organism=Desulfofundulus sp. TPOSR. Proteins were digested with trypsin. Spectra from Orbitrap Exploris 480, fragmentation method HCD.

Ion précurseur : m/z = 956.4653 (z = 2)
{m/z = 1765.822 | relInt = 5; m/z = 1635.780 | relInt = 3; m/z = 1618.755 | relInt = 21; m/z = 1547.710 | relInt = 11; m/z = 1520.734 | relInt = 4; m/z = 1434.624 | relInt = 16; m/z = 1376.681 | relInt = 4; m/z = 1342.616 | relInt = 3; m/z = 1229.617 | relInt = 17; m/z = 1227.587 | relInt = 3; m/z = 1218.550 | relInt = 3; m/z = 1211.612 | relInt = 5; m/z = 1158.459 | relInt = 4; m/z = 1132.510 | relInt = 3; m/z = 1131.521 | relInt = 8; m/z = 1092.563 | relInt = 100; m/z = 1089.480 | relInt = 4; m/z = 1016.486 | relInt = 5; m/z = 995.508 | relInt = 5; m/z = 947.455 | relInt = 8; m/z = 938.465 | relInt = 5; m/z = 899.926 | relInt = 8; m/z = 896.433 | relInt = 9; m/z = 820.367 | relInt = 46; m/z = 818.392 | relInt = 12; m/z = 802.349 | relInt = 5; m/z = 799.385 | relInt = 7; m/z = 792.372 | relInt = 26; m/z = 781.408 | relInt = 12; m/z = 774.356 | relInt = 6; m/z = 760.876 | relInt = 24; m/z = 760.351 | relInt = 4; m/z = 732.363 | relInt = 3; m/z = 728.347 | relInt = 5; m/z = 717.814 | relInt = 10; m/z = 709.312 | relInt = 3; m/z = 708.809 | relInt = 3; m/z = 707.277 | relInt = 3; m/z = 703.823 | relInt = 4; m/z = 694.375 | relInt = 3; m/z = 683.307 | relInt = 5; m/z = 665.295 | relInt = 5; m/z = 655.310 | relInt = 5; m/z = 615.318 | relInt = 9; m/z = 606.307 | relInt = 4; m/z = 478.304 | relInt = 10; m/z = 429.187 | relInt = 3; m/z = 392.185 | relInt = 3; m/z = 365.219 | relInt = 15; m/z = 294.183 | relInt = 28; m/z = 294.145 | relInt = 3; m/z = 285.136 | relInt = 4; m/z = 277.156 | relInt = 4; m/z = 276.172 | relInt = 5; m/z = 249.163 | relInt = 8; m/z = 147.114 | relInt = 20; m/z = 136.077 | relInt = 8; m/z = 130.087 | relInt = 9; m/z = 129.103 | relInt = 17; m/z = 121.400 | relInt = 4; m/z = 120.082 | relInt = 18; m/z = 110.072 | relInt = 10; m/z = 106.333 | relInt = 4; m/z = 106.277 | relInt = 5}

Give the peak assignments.
1092.563 y10 | 820.367 b7 | 294.183 y2 | 792.372 a7 | 760.876 y14++ | 1618.755 b15 | 147.114 y1 | 120.082 F immonium | 1229.617 y11 | 129.103 y1-H2O | 1434.624 b13 | 365.219 y3 | 818.392 y15++ | 781.408 y7 | 1547.710 b14 | 110.072 H immonium | 717.814 b13++ | 478.304 y4 | 130.087 y1-NH3 | 615.318 y11++ | 896.433 y8 | 249.163 a2 | 1131.521 b10 | 947.455 p-H2O++ | 899.926 y16++ | 136.077 Y immonium | 774.356 b14++ | 1016.486 b9 | 683.307 b6 | 1765.822 b16 | 995.508 y9 | 802.349 b7-H2O | 276.172 y2-H2O | 665.295 b6-H2O | 1211.612 y11-H2O | 655.310 a6 | 277.156 b2 | 1376.681 y12 | 1520.734 y14 | 606.307 y11-H2O++ | 285.136 int FH | 709.312 b13-H2O++ 13C | 429.187 int GSFH | 1635.780 y15 | 732.363 y13++ | 1218.550 b11 | 694.375 y6 | 708.809 b13-H2O++ | 392.185 b3

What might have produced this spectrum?
LYDGSFHPVDSSELAFK
Probability: 0.99
Competing matches: none

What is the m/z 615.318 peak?
That peak, m/z 615.318, is y11++: the last 11 residues (HPVDSSELAFK), charge 2+.

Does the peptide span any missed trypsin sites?
No missed sites.

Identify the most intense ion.
The ion at m/z 1092.563 is y10, corresponding to the last 10 residues (PVDSSELAFK), charge 1+.

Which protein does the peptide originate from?
Elongation factor G (SAMN02745219_00901, A0A1M6DGA6, Desulfofundulus thermosubterraneus), residues 541 to 557; the same sequence is also encoded elsewhere (other genes: 1).